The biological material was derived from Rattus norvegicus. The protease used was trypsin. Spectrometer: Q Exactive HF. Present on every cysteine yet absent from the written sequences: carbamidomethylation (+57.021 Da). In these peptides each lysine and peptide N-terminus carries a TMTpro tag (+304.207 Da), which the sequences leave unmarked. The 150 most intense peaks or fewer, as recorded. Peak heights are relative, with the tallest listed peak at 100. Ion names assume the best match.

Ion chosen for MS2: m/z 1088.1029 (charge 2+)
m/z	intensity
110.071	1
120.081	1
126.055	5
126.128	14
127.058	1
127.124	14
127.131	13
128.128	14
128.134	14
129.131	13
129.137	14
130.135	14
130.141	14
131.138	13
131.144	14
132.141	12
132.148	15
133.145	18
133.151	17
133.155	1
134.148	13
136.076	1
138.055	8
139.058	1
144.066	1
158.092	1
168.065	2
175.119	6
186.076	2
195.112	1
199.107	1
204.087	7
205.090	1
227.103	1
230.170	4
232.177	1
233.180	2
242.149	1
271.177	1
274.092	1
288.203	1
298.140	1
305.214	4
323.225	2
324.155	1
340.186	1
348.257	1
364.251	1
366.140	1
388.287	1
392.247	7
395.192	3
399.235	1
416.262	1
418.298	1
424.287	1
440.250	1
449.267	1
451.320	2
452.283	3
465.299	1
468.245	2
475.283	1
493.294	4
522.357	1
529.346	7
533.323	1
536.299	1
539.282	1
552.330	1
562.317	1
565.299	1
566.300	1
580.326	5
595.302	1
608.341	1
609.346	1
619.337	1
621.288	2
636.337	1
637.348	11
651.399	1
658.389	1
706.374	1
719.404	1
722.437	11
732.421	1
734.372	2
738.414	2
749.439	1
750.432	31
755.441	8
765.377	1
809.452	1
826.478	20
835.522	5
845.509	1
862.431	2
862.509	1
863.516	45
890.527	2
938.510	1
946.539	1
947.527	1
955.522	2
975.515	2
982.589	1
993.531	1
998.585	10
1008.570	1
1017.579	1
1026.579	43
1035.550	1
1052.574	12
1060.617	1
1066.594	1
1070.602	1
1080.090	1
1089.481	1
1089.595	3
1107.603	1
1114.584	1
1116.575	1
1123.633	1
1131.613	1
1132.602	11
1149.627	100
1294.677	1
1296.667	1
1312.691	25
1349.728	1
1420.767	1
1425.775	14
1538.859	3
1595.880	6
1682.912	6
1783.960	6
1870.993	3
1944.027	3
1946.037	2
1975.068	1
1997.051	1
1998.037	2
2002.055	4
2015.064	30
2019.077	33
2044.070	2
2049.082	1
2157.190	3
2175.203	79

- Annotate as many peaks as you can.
  m/z 175.12: y(1)
m/z 288.20: y(2)
m/z 416.26: y(3)
m/z 529.35: y(4)
m/z 658.39: y(5)
m/z 755.44: y(6)
m/z 826.48: y(7)
m/z 955.52: y(8)
m/z 1052.57: y(9)
m/z 1149.63: y(10)
m/z 1312.69: y(11)
m/z 1425.78: y(12)
m/z 1538.86: y(13)
m/z 1595.88: y(14)
m/z 1682.91: y(15)
m/z 1783.96: y(16)
m/z 392.25: b(1)
m/z 493.29: b(2)
m/z 580.33: b(3)
m/z 637.35: b(4)
m/z 750.43: b(5)
m/z 863.52: b(6)
m/z 1026.58: b(7)
m/z 1123.63: b(8)
m/z 1349.73: b(10)
m/z 1420.77: b(11)
m/z 158.09: y(1)-17
m/z 271.18: y(2)-17
m/z 399.24: y(3)-17
m/z 738.41: y(6)-17
m/z 809.45: y(7)-17
m/z 1035.55: y(9)-17
m/z 1131.61: y(10)-18
m/z 1132.60: y(10)-17
m/z 1294.68: y(11)-18
m/z 475.28: b(2)-18
m/z 562.32: b(3)-18
m/z 619.34: b(4)-18
m/z 732.42: b(5)-18
m/z 845.51: b(6)-18
m/z 1008.57: b(7)-18
m/z 1870.99: b(15)-17
m/z 364.25: a(1)
m/z 465.30: a(2)
m/z 552.33: a(3)
m/z 722.44: a(5)
m/z 835.52: a(6)
m/z 998.59: a(7)
m/z 2175.20: prec
m/z 195.11: internal-PP
m/z 199.11: internal-PE-28
m/z 227.10: internal-PE
m/z 242.15: internal-LQ
m/z 298.14: internal-PEA
m/z 324.16: internal-PPE
m/z 340.19: internal-PEL
m/z 395.19: internal-PPEA
m/z 468.25: internal-PELQ
m/z 621.29: internal-PPEAPE
m/z 136.08: imm. Y
m/z 305.21: whole tag
m/z 126.13: tag reporter
m/z 127.12: tag reporter
m/z 127.13: tag reporter
m/z 128.13: tag reporter
m/z 128.13: tag reporter
m/z 129.13: tag reporter
m/z 129.14: tag reporter
m/z 130.14: tag reporter
m/z 130.14: tag reporter
m/z 131.14: tag reporter
m/z 131.14: tag reporter
m/z 132.14: tag reporter
m/z 132.15: tag reporter
m/z 133.15: tag reporter
m/z 133.15: tag reporter
m/z 133.16: tag reporter
m/z 134.15: tag reporter

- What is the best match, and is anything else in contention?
  STSGLLYPPEAPELQIR
Estimated probability: 99%

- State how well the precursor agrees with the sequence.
  Computed m/z 1088.1027, giving +0.2 ppm error.

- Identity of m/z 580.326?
  m/z 580.326 is due to b(3), that is, the first 3 residues (STS), charge 1+.

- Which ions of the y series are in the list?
  y1, y2, y3, y4, y5, y6, y7, y8, y9, y10, y11, y12, y13, y14, y15 and y16.